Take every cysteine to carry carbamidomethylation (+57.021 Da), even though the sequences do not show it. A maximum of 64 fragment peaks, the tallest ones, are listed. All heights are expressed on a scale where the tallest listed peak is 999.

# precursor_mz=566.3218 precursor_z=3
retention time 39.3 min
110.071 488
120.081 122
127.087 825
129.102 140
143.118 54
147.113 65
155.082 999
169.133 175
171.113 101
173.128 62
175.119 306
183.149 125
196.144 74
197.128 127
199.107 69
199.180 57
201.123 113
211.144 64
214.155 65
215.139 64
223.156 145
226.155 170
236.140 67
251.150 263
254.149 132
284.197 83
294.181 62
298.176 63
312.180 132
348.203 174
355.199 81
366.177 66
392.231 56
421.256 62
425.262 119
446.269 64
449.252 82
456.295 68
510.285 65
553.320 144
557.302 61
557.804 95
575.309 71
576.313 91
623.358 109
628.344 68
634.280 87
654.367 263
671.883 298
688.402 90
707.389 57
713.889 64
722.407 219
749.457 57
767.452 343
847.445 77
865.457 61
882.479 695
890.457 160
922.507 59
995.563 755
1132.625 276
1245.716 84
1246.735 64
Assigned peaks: b2 = 155.082 | a2 = 127.087 | y8 = 995.563 | y7 = 882.479 | immonium H = 110.071 | y6 = 767.452 | y1 = 175.119 | y11 2+ = 671.883 | y9 = 1132.625 | internal LH = 251.150 | y5 = 654.367 | y12 2+ = 722.407 | internal PV-CO = 169.133 | internal PLH = 348.203 | a3 = 226.155 | internal LH-CO = 223.156 | y4 = 553.320 | b3 = 254.149 | y2 = 312.180 | internal PV = 197.128 | internal PL-CO = 183.149 | y3 = 425.262 | internal VT = 201.123 | y10 2+ = 623.358 | internal TP-CO = 171.113 | y9-H2O 2+ = 557.804 | internal PLHLD = 576.313 | y10 = 1245.716 | internal TPLH = 449.252 | b4 = 355.199 | internal TP = 199.107 | b3-H2O = 236.140 | internal HLD = 366.177 | internal LT = 215.139 | y12-NH3 2+ = 713.889 | internal PL = 211.144 | internal PVT = 298.176 | internal VT-CO = 173.128 | y7-NH3 = 865.457
Candidate: GPVTPLHLDLTQLHR
Assignment confidence: 99%
PTMs: none
Mass error: +0.9 ppm
Matched intensity: 82%
Order not fixed by the main ion series: G1-P2

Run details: Dissociation method: HCD. Source: synthetic peptides.